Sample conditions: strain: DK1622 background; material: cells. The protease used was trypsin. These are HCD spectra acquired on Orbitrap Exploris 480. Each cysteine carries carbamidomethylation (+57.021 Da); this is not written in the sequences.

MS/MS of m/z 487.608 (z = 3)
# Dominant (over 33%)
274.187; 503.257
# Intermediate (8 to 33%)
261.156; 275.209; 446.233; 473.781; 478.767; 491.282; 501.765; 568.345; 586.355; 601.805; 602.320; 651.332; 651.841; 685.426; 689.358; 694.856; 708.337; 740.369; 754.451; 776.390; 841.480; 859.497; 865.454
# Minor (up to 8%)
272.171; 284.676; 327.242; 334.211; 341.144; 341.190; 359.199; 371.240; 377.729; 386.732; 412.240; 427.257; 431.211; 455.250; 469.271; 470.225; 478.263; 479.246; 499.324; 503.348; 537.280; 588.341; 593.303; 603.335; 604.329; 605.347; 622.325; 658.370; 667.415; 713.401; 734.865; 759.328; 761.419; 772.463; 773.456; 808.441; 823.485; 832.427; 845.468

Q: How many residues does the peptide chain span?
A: The peptide is 15 residues long.

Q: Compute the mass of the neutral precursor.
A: By the relation M = (m/z − 1.00728) × 3, M is 1459.802 Da.

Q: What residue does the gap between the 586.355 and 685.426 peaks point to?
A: Spacing 99.071 -> valine (V), residue mass 99.068.

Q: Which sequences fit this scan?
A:
1. KVVATSVSSVGGDVR: 0.99

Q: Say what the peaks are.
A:
274.187: y2
446.233: y4
503.257: y5
602.320: y6
689.358: y7
776.390: y8
327.242: b3
499.324: b5
586.355: b6
685.426: b7
772.463: b8
386.732: b8 2+
859.497: b9
568.345: b6-H2O
284.676: b6-H2O 2+
667.415: b7-H2O
334.211: b7-H2O 2+
754.451: b8-H2O
377.729: b8-H2O 2+
841.480: b9-H2O

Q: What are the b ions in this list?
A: b3, b5, b6, b7, b8 and b9.